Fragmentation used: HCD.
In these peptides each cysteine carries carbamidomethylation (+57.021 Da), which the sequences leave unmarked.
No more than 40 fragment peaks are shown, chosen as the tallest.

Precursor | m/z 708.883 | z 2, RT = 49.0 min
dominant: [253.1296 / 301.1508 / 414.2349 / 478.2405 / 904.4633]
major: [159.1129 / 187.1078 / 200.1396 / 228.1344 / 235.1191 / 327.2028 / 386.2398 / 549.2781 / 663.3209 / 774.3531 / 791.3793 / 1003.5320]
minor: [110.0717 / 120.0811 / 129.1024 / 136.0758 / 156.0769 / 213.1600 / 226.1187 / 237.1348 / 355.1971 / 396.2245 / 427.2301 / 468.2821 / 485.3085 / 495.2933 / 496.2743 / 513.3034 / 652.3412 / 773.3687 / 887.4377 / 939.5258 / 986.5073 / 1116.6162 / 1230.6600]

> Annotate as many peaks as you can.
110.0717 (immonium H); 156.0769 (y1); 159.1129 (a2); 187.1078 (b2); 200.1396 (NL-CO internal); 213.1600 (LV internal); 226.1187 (PQ internal); 228.1344 (NL internal); 235.1191 (y2-H2O); 253.1296 (y2); 301.1508 (b3); 327.2028 (VNL internal); 386.2398 (a4); 396.2245 (b4-H2O); 414.2349 (b4); 427.2301 (LQNA internal); 478.2405 (y4); 485.3085 (a5); 495.2933 (b5-H2O); 496.2743 (b5-NH3); 513.3034 (b5); 549.2781 (y5); 663.3209 (y6); 774.3531 (y7-NH3); 791.3793 (y7); 887.4377 (y8-NH3); 904.4633 (y8); 939.5258 (b9); 986.5073 (y9-NH3); 1003.5320 (y9); 1116.6162 (y10); 1230.6600 (y11)

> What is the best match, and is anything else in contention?
1. SVNLVLQNAPQPH, 99%

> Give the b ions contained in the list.
b2, b3, b4, b5 and b9.

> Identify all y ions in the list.
y1, y2, y4, y5, y6, y7, y8, y9, y10 and y11.

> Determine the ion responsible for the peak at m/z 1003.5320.
Assignment for m/z 1003.5320: y9, i.e. the last 9 residues (VLQNAPQPH), charge 1+.